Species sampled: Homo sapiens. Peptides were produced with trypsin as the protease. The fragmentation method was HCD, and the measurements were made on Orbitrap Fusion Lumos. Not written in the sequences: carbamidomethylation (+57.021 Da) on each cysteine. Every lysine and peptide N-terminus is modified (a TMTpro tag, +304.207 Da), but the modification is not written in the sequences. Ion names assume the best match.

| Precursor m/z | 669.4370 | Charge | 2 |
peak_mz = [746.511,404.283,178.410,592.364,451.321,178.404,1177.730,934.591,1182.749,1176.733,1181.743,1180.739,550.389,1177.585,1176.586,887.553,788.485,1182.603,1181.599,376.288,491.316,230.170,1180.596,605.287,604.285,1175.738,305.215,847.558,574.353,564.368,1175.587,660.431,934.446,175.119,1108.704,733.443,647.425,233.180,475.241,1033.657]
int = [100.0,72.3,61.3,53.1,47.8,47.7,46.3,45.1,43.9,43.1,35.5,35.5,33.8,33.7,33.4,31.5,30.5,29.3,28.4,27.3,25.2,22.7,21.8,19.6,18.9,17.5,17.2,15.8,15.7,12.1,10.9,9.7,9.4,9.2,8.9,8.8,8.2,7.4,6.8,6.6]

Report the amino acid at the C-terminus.
Lysine, written K.

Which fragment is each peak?
451.321 y(1)
550.389 y(2)
746.511 y(4)
847.558 y(5)
934.591 y(6)
404.283 b(1)
491.316 b(2)
592.364 b(3)
788.485 b(5)
887.553 b(6)
574.353 b(3)-H2O
376.288 a(1)
564.368 a(3)
660.431 p-H2O^2+
305.215 cleaved tag

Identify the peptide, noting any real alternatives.
VSTPVVK
Est. probability: 0.99